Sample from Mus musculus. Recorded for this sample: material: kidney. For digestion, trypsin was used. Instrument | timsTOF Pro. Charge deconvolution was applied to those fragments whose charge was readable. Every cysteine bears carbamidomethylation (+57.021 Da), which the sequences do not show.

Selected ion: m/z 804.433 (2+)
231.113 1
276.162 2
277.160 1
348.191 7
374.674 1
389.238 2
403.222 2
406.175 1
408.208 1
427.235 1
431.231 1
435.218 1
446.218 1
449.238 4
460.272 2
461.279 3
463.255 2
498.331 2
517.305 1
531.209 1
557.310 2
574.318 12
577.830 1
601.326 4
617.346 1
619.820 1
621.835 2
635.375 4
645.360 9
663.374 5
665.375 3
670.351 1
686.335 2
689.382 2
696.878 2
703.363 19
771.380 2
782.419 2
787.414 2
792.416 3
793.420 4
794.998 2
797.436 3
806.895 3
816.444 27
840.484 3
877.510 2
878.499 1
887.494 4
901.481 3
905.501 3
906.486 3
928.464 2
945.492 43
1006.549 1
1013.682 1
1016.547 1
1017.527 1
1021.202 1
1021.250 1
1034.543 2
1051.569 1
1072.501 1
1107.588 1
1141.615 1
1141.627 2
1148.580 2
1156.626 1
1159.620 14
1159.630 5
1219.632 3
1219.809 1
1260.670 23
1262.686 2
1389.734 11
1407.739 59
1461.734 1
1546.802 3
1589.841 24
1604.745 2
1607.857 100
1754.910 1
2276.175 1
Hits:
- SLFTK[hydroxyisobutyryl]ELENALEK (very likely, 90%)
Intensity explained: 76%; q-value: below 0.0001; From protein: Porphobilinogen deaminase (Hmbs, P22907); Taxon: Mus musculus; Measured neutral mass: 1606.851 Da; Stretches of unproven order: S1-L2, L11-E12
Matched peaks: 348.191 = b3; 389.238 = y3; 431.231 = b4-H2O; 449.238 = b4; 460.272 = y4; 463.255 = int FTK[hydroxyisobutyryl]; 574.318 = y5; 621.835 = y10-H2O²⁺; 635.375 = a5; 645.360 = b5-H2O; 663.374 = b5; 686.335 = y6-NH3; 703.363 = y6; 792.416 = b6; 816.444 = y7; 887.494 = b7-H2O; 905.501 = b7; 928.464 = y8-NH3; 945.492 = y8; 1006.549 = a8; 1016.547 = b8-H2O; 1017.527 = b8-NH3; 1034.543 = b8; 1141.615 = y9-H2O; 1148.580 = b9; 1159.620 = y9; 1219.632 = b10; 1260.670 = y10; 1389.734 = y11-H2O; 1407.739 = y11; 1461.734 = b12; 1607.857 = prec